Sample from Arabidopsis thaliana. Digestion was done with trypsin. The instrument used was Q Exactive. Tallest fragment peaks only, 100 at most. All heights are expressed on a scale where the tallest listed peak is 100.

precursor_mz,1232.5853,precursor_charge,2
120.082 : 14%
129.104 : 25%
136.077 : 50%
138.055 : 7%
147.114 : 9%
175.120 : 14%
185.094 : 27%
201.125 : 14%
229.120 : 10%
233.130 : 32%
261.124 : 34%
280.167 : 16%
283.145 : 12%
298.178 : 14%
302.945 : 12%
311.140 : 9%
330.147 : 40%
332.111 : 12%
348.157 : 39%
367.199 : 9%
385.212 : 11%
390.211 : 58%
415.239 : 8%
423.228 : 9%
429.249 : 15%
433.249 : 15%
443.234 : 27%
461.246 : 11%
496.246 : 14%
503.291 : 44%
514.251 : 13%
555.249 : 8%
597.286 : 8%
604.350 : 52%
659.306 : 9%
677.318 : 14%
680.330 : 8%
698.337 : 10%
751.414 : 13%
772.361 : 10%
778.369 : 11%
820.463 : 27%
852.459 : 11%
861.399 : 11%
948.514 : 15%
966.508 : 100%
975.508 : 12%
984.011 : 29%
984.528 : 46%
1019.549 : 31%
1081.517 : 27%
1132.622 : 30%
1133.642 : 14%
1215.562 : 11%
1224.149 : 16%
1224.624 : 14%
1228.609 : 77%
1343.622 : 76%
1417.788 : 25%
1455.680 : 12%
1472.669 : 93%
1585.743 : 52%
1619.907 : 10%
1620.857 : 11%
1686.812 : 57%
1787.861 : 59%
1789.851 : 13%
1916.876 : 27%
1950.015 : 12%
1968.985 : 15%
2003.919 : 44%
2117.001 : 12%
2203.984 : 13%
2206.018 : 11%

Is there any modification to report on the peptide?
No, none.

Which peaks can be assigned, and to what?
F immonium	120.082
Y immonium	136.077
y1+	175.120
internal PS	185.094
internal SL	201.125
a2+	233.130
b2+	261.124
internal PSL-H2O	280.167
internal PSL	298.178
b3-H2O+	330.147
b3+	348.157
internal PSLS	385.212
y3+	390.211
a4+	433.249
b4-H2O+	443.234
b4+	461.246
y4+	503.291
internal PSLSE	514.251
y5+	604.350
b6-H2O+	659.306
b6+	677.318
y6+	751.414
b7+	778.369
y7+	852.459
b8-H2O+	861.399
y8+	966.508
y9+	1081.517
y10+	1228.609
y11+	1343.622
y12+	1472.669
y13+	1585.743
y14+	1686.812
y15+	1787.861
y16+	1916.876
y17+	2003.919
y18+	2117.001

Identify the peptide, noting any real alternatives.
1. YPSLSETTLEDFDNTFTINTR (0.99)

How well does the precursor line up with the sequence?
Taking 1232.5794 as the calculated m/z, the error equals +4.8 ppm.